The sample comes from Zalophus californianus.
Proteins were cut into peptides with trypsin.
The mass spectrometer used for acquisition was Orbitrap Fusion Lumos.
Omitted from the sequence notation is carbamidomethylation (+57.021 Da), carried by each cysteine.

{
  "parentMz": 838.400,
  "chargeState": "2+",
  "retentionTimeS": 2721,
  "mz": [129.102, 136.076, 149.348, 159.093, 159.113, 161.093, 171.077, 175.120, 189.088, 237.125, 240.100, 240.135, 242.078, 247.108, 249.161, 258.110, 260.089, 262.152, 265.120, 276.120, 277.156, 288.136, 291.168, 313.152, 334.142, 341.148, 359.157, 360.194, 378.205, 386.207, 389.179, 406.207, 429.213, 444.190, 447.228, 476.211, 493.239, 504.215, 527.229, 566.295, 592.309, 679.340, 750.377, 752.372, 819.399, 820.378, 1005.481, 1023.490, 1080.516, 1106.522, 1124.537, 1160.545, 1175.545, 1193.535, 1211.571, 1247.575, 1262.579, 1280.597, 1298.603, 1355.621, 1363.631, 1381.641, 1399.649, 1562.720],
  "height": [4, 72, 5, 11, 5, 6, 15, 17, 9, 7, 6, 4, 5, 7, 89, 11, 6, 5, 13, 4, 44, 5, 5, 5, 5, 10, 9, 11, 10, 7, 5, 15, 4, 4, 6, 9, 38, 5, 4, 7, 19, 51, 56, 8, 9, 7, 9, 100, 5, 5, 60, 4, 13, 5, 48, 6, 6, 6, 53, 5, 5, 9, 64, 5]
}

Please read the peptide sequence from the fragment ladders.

The 2+ precursor at m/z 838.400 corresponds to a neutral mass of 1674.785 Da.

The y ladder begins at 19.018 (water plus a proton) and is read from the C-terminus:
y1 175.120: +156.102 = R
y2 262.152: +87.032 = S
y4 406.207: +144.055 = possibly G + S
y5 493.239: +87.032 = S
y6 592.309: +99.070 = V
y7 679.340: +87.031 = S
y8 750.377: +71.037 = A
y10 1023.490: +273.113 = possibly C(+57.02) + L/I, or S + W
y11 1124.537: +101.047 = T
y12 1211.571: +87.034 = S
y13 1298.603: +87.032 = S
y14 1399.649: +101.046 = T
y15 1562.720: +163.071 = Y
The last y ion falls 113.07 short of MH+, which corresponds to L/I

Starting from a proton (1.007), the b series reads from the N-terminus:
b2 277.156: +276.149 = possibly L/I + Y
b3 378.205: +101.049 = T

Sequence with mass gaps: LYTSST[273.113 Da]ASVS[144.055 Da]SR. L stands for leucine or isoleucine, which have the same mass.

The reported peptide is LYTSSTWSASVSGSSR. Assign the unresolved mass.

273.113: WS, 273.111 by calculation
144.055: GS, 144.053 by calculation
Whole peptide: calculated 1674.785 Da, measured 1674.785.

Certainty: confident
What each peak is:
175.120,y1
262.152,y2
406.207,y4
493.239,y5
592.309,y6
679.340,y7
750.377,y8
1023.490,y10
1124.537,y11
1211.571,y12
1298.603,y13
1399.649,y14
1562.720,y15
277.156,b2
378.205,b3
389.179,y4-NH3
476.211,y5-NH3
819.399,y9-H2O
820.378,y9-NH3
1005.481,y10-H2O
1106.522,y11-H2O
1280.597,y13-H2O
1381.641,y14-H2O
360.194,b3-H2O
447.228,b4-H2O
249.161,a2
161.093,internal TS-CO
171.077,internal TS-H2O
189.088,internal TS
237.125,internal YT-CO
247.108,internal YT-H2O
258.110,internal TSS-H2O
265.120,internal YT
276.120,internal TSS
288.136,internal TW
136.076,imm. Y
159.093,imm. W